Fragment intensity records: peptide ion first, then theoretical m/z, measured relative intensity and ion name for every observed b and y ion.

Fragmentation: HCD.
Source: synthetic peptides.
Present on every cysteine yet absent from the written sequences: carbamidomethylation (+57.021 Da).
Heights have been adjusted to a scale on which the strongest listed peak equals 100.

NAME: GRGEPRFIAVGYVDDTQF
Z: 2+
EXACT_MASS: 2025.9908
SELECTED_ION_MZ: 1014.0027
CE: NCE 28
m/z | intensité | attribution
:--- | :--- | :---
214.130 | 4 | b2
294.145 | 3 | y2
395.193 | 2 | y3
400.194 | 33 | b4
653.348 | 2 | b6
701.883 | 4 | b13 2+
759.397 | 65 | b14 2+
816.910 | 100 | b15 2+
867.434 | 4 | b16 2+
931.463 | 14 | b17 2+
944.400 | 2 | y8
985.492 | 2 | y17 2+
1627.812 | 9 | y14

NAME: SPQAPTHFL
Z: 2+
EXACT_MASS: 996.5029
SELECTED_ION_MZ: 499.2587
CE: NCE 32
m/z | intensité | attribution
:--- | :--- | :---
132.102 | 7 | y1
185.092 | 48 | b2
279.170 | 38 | y2
307.668 | 21 | y5 2+
313.151 | 31 | b3
360.177 | 23 | b7 2+
384.188 | 31 | b4
416.229 | 58 | y3
433.711 | 5 | b8 2+
455.743 | 67 | y8 2+
517.277 | 16 | y4
582.288 | 9 | b6
614.330 | 100 | y5
685.367 | 86 | y6
719.347 | 13 | b7
813.425 | 21 | y7

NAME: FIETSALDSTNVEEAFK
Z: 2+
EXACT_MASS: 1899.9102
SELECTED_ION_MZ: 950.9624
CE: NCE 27
m/z | intensité | attribution
:--- | :--- | :---
147.113 | 9 | y1
261.160 | 57 | b2
294.181 | 13 | y2
365.218 | 14 | y3
390.202 | 29 | b3
491.250 | 18 | b4
494.261 | 19 | y4
578.282 | 8 | b5
623.304 | 23 | y5
649.319 | 20 | b6
722.372 | 6 | y6
756.365 | 4 | y14 2+
762.403 | 12 | b7
820.886 | 3 | y15 2+
836.415 | 16 | y7
877.428 | 7 | y16 2+
877.430 | 7 | b8
937.463 | 15 | y8
964.462 | 2 | b9
1024.495 | 49 | y9
1065.510 | 3 | b10
1139.521 | 100 | y10
1252.606 | 79 | y11
1278.621 | 3 | b12
1323.643 | 49 | y12
1410.675 | 45 | y13
1511.722 | 36 | y14
1640.765 | 23 | y15

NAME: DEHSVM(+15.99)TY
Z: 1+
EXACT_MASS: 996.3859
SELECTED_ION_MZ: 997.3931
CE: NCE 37
m/z | intensité | attribution
:--- | :--- | :---
182.081 | 3 | y1
382.136 | 100 | b3
430.164 | 3 | y3
469.168 | 70 | b4
568.236 | 11 | b5
715.272 | 5 | b6
753.324 | 3 | y6

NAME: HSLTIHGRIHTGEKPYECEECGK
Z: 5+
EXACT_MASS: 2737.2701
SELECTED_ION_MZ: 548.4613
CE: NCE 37
m/z | intensité | attribution
:--- | :--- | :---
147.113 | 89 | y1
204.134 | 50 | y2
225.098 | 96 | b2
338.182 | 30 | b3
364.165 | 100 | y3
439.230 | 68 | b4
493.208 | 66 | y4
508.293 | 25 | b9 2+
552.314 | 55 | b5
622.250 | 49 | y5
729.662 | 43 | y18 3+
782.281 | 49 | y6
911.323 | 41 | y7
1074.387 | 29 | y8
1171.439 | 47 | y9

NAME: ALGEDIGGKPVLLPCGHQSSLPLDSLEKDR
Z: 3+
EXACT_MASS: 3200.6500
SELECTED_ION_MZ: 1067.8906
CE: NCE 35
m/z | intensité | attribution
:--- | :--- | :---
175.119 | 39 | y1
185.128 | 29 | b2
242.150 | 14 | b3
371.193 | 8 | b4
418.241 | 19 | y3
486.219 | 31 | b5
599.304 | 10 | b6
660.367 | 8 | y5
747.400 | 69 | y6
841.429 | 18 | y15 2+
841.441 | 18 | b9
862.427 | 19 | y7
969.971 | 55 | y17 2+
975.511 | 9 | y8
1026.513 | 20 | y18 2+
1072.563 | 100 | y9
1083.055 | 11 | y19 2+
1181.115 | 41 | y21 2+
1185.647 | 17 | y10
1263.731 | 15 | b13
1272.679 | 30 | y11
1273.673 | 14 | y23 2+
1302.184 | 20 | y24 2+
1359.711 | 54 | y12
1487.770 | 24 | y13
1938.934 | 16 | y17

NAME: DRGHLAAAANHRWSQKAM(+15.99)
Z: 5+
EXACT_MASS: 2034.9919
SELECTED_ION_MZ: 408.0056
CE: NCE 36
m/z | intensité | attribution
:--- | :--- | :---
156.077 | 1 | b4 3+
166.053 | 18 | y1
233.611 | 25 | b4 2+
237.090 | 8 | y2
272.135 | 4 | b2
290.154 | 30 | b5 2+
325.672 | 57 | b6 2+
329.157 | 5 | b3
353.843 | 8 | y8 3+
361.191 | 62 | b7 2+
365.185 | 8 | y3
396.709 | 27 | b8 2+
415.537 | 1 | y10 3+
424.222 | 1 | b12 3+
432.228 | 5 | b9 2+
439.216 | 10 | y11 3+
461.732 | 8 | y7 2+
462.895 | 4 | y12 3+
466.216 | 100 | b4
486.574 | 3 | y13 3+
489.249 | 3 | b10 2+
493.244 | 2 | y4
515.259 | 2 | b14 3+
530.261 | 8 | y8 2+
557.945 | 2 | b15 3+
579.300 | 5 | b5
580.276 | 3 | y5
587.283 | 6 | y9 2+
622.801 | 5 | y10 2+
650.337 | 4 | b6
658.320 | 6 | y11 2+
693.838 | 3 | y12 2+
721.374 | 3 | b7
766.355 | 1 | y6
792.411 | 2 | b8
863.448 | 2 | b9